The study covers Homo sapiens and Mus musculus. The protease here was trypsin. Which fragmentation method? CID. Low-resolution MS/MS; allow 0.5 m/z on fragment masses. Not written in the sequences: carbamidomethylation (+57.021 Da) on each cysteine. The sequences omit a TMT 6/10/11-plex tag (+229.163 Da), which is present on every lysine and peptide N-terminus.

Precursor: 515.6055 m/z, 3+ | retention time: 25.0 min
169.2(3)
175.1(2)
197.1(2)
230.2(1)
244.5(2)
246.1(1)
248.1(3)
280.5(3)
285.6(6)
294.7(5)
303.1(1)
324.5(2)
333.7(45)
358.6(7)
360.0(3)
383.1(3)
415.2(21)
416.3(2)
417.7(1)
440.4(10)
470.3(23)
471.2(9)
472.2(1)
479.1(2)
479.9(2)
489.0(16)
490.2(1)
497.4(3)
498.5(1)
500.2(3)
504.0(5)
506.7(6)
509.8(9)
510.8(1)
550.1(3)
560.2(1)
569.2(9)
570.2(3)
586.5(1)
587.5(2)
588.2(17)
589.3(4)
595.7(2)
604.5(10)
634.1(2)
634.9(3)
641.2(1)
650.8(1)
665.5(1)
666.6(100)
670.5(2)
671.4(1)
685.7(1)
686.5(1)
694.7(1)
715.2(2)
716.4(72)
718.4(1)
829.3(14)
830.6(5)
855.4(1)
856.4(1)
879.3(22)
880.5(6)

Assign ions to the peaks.
y3 +HAR (383.1), y4 +S (470.3), y5 +V (569.2), y6(2+) +P (333.7), y7 +Y (829.3), y7(2+) (415.2), b4 (588.2), b5 +Q (716.4), b6 +Y (879.3), b6(2+) (440.4), b7(2+) or b3 (489.0), parent-18(3+) (509.8), y4 iso1 (471.2), b4 iso1 (589.3), b6 iso1 (880.5)

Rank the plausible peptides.
#1 DGSVQYPVSHAR [99%]

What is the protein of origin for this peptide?
Hyaluronan and proteoglycan link protein 4 (Hapln4, Q80WM4, Mus musculus), residues 217 to 228.